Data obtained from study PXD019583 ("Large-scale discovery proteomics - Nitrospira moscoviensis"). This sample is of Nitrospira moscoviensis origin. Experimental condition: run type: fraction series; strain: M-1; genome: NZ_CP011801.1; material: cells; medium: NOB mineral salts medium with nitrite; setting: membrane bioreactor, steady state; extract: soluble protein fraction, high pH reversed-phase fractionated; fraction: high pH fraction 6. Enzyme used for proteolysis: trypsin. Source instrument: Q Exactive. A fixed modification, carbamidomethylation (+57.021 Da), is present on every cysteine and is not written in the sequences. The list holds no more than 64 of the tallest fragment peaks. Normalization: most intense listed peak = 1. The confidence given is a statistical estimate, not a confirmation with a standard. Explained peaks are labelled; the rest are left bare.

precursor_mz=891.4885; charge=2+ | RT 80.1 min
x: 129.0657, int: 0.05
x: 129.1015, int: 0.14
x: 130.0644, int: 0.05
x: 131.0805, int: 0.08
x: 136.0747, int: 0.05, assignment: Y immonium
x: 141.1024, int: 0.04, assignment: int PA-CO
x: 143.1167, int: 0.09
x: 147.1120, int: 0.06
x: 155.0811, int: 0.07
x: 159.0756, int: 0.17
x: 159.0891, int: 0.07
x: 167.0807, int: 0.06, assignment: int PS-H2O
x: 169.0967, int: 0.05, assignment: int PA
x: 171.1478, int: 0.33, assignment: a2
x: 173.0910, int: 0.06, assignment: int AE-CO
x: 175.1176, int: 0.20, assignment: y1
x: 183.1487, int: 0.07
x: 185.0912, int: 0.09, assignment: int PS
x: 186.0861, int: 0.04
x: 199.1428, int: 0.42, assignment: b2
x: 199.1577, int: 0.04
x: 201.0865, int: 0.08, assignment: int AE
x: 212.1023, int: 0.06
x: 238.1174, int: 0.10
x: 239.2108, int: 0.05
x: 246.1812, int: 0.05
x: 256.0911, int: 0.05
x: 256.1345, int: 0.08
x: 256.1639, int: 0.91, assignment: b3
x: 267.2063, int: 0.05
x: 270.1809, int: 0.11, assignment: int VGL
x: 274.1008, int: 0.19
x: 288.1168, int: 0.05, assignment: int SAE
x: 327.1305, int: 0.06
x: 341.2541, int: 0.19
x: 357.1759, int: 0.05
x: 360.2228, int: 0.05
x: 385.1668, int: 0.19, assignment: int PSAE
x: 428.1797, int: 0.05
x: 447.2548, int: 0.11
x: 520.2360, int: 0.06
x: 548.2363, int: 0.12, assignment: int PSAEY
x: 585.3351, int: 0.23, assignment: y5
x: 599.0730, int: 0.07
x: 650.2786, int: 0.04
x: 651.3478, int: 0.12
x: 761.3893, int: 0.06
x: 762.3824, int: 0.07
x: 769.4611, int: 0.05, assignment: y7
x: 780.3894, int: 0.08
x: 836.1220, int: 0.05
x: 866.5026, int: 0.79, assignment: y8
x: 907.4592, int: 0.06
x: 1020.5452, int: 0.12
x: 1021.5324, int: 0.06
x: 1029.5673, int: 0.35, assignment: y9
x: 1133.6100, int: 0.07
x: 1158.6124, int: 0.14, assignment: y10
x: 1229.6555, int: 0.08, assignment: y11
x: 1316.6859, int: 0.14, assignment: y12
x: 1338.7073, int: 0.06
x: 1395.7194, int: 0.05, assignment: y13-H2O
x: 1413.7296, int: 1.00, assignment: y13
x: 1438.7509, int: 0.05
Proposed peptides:
1. VVGLPSAEYPALPAIER, 99%
Modified residues: none
Calculated mass: 1780.9723 Da
Precursor error: -5.5 ppm
Explained intensity: 65%
Bond coverage: 11 of 16
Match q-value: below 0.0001
Protein: Beta sliding clamp (dnaN, A0A0K2G663)
Location: 107-123
Precursor neutral mass: 1780.962 Da
Looks chimeric with: SADATGFLLQQGFSNVK/2 at m/z 891.95, with y1 147.1120, b2 159.0756, y2 246.1812, b3 274.1008, y3 360.2228, y4 447.2548, b7 650.2786, y8 907.4592, y9 1020.5452